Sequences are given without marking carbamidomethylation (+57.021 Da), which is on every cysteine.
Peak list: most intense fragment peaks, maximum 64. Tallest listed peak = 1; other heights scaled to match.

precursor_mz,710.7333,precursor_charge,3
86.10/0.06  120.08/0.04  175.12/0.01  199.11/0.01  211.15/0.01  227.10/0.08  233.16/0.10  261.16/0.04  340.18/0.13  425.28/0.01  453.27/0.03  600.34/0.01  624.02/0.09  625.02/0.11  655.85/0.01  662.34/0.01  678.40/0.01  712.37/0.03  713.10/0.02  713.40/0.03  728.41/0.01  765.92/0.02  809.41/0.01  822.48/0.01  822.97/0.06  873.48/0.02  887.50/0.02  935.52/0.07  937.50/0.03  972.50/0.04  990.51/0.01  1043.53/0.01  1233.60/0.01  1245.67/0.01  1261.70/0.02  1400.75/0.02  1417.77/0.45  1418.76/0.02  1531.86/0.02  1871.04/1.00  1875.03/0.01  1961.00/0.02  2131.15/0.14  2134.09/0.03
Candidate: FIPELLPLFAPNVNSFRR
Reliability: strong
Modifications: none
Calculated monoisotopic mass: 2129.1786 Da
Precursor error: -0.2 ppm
Intensity explained: 39%
Measured neutral mass: 2129.178 Da
Residues whose order the peaks leave open: F1-I2, P3-E4, P7-V13, N14-R18
Annotated peaks: y5++ (340.18), y12 (1417.77), y13++ (765.92), y14++ (822.48), y16++ (935.52), y16+++ (624.02), b2 (261.16), b5 (600.34), y5-NH3 (662.34), y8-NH3 (972.50), y9-NH3 (1043.53), y12-NH3 (1400.75), a2 (233.16), int. IPEL (453.27), Imm-L/I (86.10), Imm-F (120.08)

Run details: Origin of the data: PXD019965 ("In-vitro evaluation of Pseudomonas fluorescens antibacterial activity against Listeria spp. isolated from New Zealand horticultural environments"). The sample was obtained from Pseudomonas fluorescens. Experimental condition: material: cells; medium: BHI broth; time: 24 h growth; extract: whole-cell lysate, tryptic digest. Digest: trypsin. The measurements were made on TripleTOF 6600.